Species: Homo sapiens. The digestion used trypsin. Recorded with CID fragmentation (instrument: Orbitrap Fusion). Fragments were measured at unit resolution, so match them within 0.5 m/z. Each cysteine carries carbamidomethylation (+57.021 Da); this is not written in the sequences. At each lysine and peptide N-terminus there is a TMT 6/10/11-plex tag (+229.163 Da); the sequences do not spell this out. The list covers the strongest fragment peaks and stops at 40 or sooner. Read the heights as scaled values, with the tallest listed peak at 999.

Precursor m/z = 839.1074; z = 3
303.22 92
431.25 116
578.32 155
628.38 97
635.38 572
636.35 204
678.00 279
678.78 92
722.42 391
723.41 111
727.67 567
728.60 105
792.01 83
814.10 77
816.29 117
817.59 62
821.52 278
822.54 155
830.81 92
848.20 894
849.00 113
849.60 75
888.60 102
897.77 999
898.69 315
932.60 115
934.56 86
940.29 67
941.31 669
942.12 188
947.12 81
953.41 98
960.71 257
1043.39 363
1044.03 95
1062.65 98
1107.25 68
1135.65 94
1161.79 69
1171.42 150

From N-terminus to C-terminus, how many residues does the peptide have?
A total of 21 residues.

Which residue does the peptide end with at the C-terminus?
Arginine (R).

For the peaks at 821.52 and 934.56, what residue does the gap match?
They sit 113.04 apart, and that matches leucine or isoleucine (L/I) (residue mass 113.08).

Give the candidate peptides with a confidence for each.
SATLM[+15.9949]VYEDVVQIVSGFQGAR, secure

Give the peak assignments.
mz,ion
303.22,y3
431.25,y4
578.32,y5
628.38,b9(2+)
635.38,y6
636.35,y6 iso1
678.00,b10(2+)
722.42,y7
723.41,y7 iso1
727.67,b11(2+)
821.52,y8
822.54,y8 iso1
848.20,b13(2+)
888.60,b14-H2O(2+)
897.77,b14(2+)
934.56,y9
941.31,b15(2+)
960.71,b16-H2O(2+)
1043.39,b17(2+)
1062.65,y10
1107.25,b18(2+)
1135.65,b19(2+)
1161.79,y11
1171.42,b20(2+)

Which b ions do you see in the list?
b9, b10, b11, b13, b14, b15, b17, b18, b19 and b20.

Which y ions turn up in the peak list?
y3, y4, y5, y6, y7, y8, y9, y10 and y11.